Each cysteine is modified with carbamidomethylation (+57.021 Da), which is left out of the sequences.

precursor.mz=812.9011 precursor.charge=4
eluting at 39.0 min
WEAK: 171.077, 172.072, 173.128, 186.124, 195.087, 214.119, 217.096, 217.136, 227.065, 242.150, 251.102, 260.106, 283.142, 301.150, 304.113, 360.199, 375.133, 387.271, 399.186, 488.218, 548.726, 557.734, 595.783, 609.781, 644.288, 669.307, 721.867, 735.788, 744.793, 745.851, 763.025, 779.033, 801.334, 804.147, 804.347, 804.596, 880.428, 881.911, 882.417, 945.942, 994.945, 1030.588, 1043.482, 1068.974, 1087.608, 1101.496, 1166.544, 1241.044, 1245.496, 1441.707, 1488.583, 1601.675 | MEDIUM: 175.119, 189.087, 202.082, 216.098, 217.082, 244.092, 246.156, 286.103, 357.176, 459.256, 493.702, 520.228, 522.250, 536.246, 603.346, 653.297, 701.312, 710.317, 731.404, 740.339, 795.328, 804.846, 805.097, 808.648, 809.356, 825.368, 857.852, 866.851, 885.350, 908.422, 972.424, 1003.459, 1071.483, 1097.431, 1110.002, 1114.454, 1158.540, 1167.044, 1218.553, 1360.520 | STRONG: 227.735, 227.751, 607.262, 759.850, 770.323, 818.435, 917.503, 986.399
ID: SESLQQNLLHGYAFSQDENGIVSQSEVIR
Probability: 90%
Modifications: none; Chemical formula: C139H218N40O50; Precursor error: +0.2 ppm; Intensity explained: 29%; Bond coverage: 11 of 28; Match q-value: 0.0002; Measured neutral mass: 3247.575 Da; Stretches of unproven order: S1-E2, L4-A13, F14-N19, S25-E26, V27-I28
Identified fragments: y1 175.119, y3 387.271, y5 603.346, y6 731.404, y7 818.435, y8 917.503, y8++ 459.256, y9 1030.588, y10 1087.608, b2 217.082, b3 304.113, b13 1441.707, b20++ 1110.002, b21++ 1166.544, b3-H2O 286.103, b4-H2O 399.186, b7-NH3 770.323, b20-NH3++ 1101.496, a2 189.087, precursor-NH3++++ 808.648, b21++ 13C 1167.044
Likely also present: VSQGHNGDLYFSNVMLQDMQTDYSCNAR, 4+, precursor 813.36. Ions: y2 246.156, y3 360.199, y4 520.228, y5 607.262, y7 885.350, b9 908.422, y8 986.399, b10 1071.483, y9 1114.454, b11 1218.553, y10 1245.496, y11 1360.520, y12 1488.583, y13 1601.675

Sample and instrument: Proteins digested either in solution (ISD) or by protein aggregation capture (PAC); optional plasma pretreatments coded SMSC and RPR; LC-MS/MS proteomics. The peptides result from digestion with trypsin. The experiment used HCD for fragmentation.